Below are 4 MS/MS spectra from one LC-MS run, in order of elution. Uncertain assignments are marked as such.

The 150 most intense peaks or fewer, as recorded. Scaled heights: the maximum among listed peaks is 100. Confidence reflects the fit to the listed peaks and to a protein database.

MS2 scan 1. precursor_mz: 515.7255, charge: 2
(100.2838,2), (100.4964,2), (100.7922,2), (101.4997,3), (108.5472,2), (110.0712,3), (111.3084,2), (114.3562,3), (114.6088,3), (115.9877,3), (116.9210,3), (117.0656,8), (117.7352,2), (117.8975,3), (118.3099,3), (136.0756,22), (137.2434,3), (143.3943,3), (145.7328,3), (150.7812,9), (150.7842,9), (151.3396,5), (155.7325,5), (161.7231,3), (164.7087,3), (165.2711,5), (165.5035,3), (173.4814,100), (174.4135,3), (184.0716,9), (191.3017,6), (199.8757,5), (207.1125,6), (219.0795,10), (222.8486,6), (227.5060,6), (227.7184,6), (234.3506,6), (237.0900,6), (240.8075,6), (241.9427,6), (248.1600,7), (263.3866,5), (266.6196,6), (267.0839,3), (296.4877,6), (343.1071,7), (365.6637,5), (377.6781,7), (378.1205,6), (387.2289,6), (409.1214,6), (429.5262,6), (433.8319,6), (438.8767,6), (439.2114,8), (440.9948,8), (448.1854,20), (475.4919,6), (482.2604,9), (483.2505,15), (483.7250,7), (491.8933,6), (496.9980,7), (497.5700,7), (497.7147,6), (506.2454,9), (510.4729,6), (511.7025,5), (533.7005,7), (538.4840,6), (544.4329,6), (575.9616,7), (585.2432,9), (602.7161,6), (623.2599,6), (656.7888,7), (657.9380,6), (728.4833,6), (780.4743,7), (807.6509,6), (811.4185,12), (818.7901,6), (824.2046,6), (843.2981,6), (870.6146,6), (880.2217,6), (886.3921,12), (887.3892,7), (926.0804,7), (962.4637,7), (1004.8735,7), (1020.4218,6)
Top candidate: GSGMIHPNM(+15.99)A
Reliability: 0.70
Ion assignments: 110.07 [imm. H] | 117.07 [a2] | 184.07 [b3-H2O] | 219.08 [y2-H2O] | 237.09 [y2] | 448.19 [y4] | 483.73 [prec-CH4SO^2] | 585.24 [y5] | 886.39 [y8] | 887.39 [y8 M+1]

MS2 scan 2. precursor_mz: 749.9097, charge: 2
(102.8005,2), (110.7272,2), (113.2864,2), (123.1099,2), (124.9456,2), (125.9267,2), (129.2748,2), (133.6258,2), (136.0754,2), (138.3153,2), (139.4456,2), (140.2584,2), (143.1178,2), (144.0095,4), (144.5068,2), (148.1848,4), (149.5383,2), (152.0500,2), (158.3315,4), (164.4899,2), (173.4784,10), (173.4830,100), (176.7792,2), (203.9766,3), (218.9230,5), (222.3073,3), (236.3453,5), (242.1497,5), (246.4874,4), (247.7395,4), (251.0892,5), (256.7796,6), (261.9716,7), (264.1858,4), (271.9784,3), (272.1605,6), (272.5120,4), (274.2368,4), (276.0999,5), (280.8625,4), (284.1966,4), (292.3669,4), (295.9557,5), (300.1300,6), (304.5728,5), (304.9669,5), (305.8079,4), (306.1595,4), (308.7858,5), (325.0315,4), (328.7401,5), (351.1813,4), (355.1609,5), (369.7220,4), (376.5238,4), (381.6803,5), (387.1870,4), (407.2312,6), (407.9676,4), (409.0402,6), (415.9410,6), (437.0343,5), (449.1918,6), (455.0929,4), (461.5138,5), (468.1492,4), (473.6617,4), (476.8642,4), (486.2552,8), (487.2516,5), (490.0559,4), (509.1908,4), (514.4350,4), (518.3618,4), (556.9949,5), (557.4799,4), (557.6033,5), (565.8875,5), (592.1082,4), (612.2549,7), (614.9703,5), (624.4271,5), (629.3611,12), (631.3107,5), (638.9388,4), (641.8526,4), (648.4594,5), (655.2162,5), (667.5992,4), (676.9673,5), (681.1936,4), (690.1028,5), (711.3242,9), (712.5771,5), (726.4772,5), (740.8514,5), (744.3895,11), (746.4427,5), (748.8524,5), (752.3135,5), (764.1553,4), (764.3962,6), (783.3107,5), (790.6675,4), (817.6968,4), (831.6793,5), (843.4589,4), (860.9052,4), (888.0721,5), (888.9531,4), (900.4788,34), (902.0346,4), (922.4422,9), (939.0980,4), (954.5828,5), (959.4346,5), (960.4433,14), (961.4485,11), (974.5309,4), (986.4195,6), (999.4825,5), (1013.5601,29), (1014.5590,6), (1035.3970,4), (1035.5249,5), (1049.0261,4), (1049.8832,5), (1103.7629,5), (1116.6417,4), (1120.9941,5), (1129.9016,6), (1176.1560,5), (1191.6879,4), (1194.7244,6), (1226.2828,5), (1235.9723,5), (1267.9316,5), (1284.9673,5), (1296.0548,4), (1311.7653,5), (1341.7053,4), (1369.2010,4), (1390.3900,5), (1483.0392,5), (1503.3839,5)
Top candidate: VDTGILGVDPATAAAK
Reliability: 0.85
Elemental formula: C65H111N17O23 | Calculated mass: 1497.8039 Da | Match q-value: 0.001 | From protein: Glucose-1-phosphate adenylyltransferase (STA6, Q9LLL6) | Location: 273-288 | Organism: Chlamydomonas reinhardtii | Residues the ladder does not order: V1-I5, P10-K16
Ion assignments: 272.16 [y3-NH3] | 355.16 [b4-H2O] | 486.26 [b5] | 629.36 [y7] | 744.39 [y8] | 843.46 [y9] | 900.48 [y10] | 1013.56 [y11] | 1014.56 [y11 M+1]

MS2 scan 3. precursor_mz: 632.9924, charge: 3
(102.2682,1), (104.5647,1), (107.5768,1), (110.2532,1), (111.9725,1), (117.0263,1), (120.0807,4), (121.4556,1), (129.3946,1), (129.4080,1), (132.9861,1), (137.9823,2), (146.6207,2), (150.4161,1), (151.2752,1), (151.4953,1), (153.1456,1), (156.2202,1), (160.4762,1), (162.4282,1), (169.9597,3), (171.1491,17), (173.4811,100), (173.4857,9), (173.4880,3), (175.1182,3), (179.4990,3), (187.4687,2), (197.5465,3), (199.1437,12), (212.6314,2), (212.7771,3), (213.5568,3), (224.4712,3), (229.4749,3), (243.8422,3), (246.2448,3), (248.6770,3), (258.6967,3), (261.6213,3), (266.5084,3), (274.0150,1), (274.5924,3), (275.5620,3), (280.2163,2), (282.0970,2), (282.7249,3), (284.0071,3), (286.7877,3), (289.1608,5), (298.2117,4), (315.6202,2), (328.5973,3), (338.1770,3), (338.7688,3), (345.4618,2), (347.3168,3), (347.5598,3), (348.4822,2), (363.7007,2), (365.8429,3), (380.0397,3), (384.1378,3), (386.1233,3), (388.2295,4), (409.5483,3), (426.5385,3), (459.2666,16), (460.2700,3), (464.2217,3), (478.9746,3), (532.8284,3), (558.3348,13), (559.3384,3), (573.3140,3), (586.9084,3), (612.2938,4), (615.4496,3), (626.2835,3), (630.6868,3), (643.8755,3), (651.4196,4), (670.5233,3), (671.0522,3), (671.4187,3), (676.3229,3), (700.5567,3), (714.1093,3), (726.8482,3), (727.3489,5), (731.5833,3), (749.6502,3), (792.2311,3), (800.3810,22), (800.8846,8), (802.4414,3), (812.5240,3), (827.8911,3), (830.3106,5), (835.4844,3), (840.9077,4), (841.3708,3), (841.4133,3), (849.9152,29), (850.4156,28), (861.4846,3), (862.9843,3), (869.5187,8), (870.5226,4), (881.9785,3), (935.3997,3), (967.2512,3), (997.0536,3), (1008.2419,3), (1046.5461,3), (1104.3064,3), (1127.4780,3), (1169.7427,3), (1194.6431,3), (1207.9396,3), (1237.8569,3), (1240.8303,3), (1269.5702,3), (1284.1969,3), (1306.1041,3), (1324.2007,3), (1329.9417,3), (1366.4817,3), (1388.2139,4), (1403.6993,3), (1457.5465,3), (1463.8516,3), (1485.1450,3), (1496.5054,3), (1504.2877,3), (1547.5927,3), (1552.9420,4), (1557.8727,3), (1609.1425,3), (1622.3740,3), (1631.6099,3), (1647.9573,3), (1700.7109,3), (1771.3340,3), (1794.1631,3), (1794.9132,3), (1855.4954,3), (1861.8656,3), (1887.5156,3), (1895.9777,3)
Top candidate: VVVFTQGC(+57.02)DPTIVAVGGR plus a sodium ion in place of a proton (+21.982 Da), site not determined
Reliability: 0.90
From protein: Adenosine kinase (CHLRE_03g204601v5, A0A2K3DZ72) | Location: 176-193 | Organism: Chlamydomonas reinhardtii
Ion assignments: 120.08 [imm. F] | 171.15 [a2] | 175.12 [y1] | 199.14 [b2] | 289.16 [y3] | 298.21 [b3] | 388.23 [y4] | 459.27 [y5] | 460.27 [y5 M+1] | 558.33 [y6] | 559.34 [y6 M+1] | 612.29 [y12^2] | 671.42 [y7] | 676.32 [y13^2] | 726.85 [y14^2] | 727.35 [y14^2 M+1] | 800.38 [y15^2] | 800.88 [y15^2 M+1] | 840.91 [y16-H2O^2] | 841.41 [y16-H2O^2 M+1] | 849.92 [y16^2] | 850.42 [y16^2 M+1] | 869.52 [y9] | 870.52 [y9 M+1]

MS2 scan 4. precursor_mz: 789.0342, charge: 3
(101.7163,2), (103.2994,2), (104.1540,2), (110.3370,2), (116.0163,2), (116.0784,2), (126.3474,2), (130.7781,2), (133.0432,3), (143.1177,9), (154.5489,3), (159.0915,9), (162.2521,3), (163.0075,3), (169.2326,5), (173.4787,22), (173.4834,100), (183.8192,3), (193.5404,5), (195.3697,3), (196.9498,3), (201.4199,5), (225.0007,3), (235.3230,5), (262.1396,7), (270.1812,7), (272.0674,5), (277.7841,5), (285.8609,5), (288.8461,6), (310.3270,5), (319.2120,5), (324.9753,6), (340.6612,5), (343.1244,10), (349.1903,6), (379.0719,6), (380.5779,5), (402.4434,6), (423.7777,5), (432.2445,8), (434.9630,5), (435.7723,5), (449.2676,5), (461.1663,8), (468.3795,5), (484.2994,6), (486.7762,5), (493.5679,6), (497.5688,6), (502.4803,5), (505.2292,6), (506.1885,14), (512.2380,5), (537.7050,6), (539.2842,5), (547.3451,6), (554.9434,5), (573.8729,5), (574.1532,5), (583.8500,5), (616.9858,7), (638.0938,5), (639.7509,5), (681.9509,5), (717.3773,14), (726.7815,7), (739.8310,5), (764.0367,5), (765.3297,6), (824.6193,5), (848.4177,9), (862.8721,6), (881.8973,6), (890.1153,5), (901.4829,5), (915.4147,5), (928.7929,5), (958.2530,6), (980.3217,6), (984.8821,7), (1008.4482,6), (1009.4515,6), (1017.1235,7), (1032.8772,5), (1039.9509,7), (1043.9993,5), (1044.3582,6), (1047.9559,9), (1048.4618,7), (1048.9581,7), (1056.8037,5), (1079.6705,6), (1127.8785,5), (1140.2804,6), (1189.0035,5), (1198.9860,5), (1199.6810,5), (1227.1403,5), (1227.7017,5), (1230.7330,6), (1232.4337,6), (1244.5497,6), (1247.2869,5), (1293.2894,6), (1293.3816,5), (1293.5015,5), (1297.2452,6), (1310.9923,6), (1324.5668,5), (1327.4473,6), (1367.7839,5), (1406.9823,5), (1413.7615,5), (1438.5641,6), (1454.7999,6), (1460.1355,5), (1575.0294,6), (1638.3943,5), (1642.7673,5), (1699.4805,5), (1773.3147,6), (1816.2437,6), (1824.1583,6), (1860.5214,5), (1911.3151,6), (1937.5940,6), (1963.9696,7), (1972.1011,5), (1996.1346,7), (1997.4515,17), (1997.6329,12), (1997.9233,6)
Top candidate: GLVPLSNTN(+0.98)GESWC(+57.02)MGLDGLDK via the M+1 peak
Reliability: 0.70
Other candidates: GLVPLSN(+0.98)TNGESWC(+57.02)MGLDGLDK via the M+1 peak (0.15)
From protein: Fructose-bisphosphate aldolase 1, chloroplastic (ALDCHL, Q42690) | Location: 129-150 | Organism: Chlamydomonas reinhardtii
Ion assignments under the best match: 133.04 [imm. C(cam)] | 143.12 [a2] | 159.09 [imm. W] | 262.14 [y2] | 270.18 [b3] | 432.24 [y4] | 717.38 [y7] | 848.42 [y8] | 1008.45 [y9] | 1009.45 [y9 M+1] | 1047.96 [y19^2] | 1048.46 [y19^2 M+1] | 1048.96 [y19^2 M+2]

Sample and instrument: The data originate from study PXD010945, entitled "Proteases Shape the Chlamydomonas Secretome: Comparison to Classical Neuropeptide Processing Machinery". The specimen is from Chlamydomonas reinhardtii. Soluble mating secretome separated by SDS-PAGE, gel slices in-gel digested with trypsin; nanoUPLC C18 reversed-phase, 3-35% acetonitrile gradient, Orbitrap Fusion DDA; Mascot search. Recorded for this sample: material: soluble secretome of mating gametes; extract: SDS-PAGE gel slice, tryptic digest. The peptides result from digestion with trypsin. Acquisition: HCD on Orbitrap Fusion.